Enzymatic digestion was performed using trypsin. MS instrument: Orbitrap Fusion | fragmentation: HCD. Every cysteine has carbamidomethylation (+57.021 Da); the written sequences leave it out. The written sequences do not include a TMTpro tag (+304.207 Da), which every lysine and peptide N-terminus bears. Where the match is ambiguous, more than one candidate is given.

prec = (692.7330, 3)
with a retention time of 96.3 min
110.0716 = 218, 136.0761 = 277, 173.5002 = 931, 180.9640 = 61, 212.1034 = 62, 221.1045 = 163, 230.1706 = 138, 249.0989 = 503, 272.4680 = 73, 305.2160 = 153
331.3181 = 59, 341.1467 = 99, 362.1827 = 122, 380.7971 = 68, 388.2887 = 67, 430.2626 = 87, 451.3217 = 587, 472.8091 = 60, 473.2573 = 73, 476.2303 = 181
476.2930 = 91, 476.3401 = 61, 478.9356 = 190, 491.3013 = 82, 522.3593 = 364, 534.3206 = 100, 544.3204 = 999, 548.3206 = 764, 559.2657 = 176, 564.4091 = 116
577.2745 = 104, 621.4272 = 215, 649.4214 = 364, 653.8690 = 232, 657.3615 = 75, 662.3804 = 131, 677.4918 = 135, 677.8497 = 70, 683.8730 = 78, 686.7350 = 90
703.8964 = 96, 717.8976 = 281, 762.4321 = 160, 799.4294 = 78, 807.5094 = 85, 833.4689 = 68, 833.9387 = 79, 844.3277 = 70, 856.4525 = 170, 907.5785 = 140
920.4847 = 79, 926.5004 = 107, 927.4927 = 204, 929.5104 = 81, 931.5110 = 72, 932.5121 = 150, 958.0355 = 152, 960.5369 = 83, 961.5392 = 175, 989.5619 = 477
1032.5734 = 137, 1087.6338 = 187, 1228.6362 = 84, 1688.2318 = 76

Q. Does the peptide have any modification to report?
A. Nope.

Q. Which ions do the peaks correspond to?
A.
- 110.0716: H immonium
- 305.2160: cleaved tag
- 451.3217: y1+
- 534.3206: b3+
- 564.4091: y2+
- 677.4918: y3+
- 686.7350: precursor-H2O+++
- 762.4321: b5+
- 833.4689: b6+
- 907.5785: y5+
- 961.5392: b7+
- 1032.5734: b8+

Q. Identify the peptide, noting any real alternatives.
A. AASVEAQAHTELLK 0.90